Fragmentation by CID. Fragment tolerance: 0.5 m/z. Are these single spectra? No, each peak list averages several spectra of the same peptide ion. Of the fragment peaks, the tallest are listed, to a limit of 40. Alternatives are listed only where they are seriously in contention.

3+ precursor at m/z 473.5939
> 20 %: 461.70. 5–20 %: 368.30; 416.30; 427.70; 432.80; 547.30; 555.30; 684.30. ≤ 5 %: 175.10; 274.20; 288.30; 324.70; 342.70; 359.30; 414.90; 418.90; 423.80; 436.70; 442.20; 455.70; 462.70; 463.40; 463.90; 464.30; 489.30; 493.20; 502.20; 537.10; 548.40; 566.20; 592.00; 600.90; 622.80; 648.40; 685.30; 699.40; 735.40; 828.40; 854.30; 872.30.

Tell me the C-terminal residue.
That is arginine (R).

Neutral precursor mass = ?
Evaluating 3 × (m/z − 1.00728) gives 1417.760 Da.

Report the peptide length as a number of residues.
12 amino acid residues.

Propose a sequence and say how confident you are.
LSQLLESTMQIR
Reliability: 99%

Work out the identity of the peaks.
288.30 = y2, 416.30 = y3, 547.30 = y4, 735.40 = y6, 368.30 = y6^2, 432.80 = y7^2, 442.20 = b4, 555.30 = b5, 684.30 = b6, 436.70 = b8^2, 622.80 = b11^2, 359.30 = y6-18^2, 423.80 = y7-18^2, 600.90 = y10-18^2, 427.70 = b8-18^2, 493.20 = b9-18^2, 548.40 = y4 M+1, 685.30 = b6 M+1

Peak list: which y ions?
y2, y3, y4, y6 and y7.

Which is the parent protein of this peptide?
Vitellogenin-2 (VTG2, P02845), residues 831 to 842.